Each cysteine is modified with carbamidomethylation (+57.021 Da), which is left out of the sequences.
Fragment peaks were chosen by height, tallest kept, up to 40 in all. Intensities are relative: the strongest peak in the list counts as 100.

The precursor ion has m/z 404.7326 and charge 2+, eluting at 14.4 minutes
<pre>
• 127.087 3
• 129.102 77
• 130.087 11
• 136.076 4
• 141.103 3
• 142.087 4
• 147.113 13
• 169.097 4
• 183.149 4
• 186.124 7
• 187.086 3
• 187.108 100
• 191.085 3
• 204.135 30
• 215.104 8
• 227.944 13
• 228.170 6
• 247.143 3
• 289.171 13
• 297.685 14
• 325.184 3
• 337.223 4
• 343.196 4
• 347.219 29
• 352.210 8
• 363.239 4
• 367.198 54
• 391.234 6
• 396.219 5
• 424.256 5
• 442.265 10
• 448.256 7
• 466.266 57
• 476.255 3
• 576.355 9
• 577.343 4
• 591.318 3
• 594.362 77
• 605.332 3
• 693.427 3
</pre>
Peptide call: DVKVYGK - almost certain
Calculated monoisotopic mass: 807.4491 Da
Error: +2.0 ppm
Bonds covered: 6 of 6
Neutral mass: 807.451 Da
Residues the ladder does not order: none
What each peak is: a2 (187.108) | y1-H2O (129.102) | y5 (594.362) | y4 (466.266) | y3 (367.198) | y2 (204.135) | y6²⁺ (347.219) | y5²⁺ (297.685) | y1 (147.113) | y5-NH3²⁺ (289.171) | y1-NH3 (130.087) | b4 (442.265) | b2 (215.104) | y2-H2O (186.124) | y4-H2O (448.256) | internal KVY (391.234) | internal VK (228.170) | b4-H2O (424.256) | prec-NH3²⁺ (396.219) | imm Y (136.076) | b3 (343.196) | y6 (693.427) | b5 (605.332) | b3-H2O (325.184)

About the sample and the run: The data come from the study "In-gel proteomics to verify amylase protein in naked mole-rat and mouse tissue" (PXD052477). Species listed for the study: Mus musculus and Heterocephalus glaber. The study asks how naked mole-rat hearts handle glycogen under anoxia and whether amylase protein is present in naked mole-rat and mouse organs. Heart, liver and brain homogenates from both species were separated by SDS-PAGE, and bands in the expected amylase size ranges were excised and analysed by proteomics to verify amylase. Sample conditions: extract: in-gel tryptic digest. Enzymatic digestion was performed using trypsin. The instrument in this experiment was Orbitrap Exploris 480; ions were fragmented by HCD.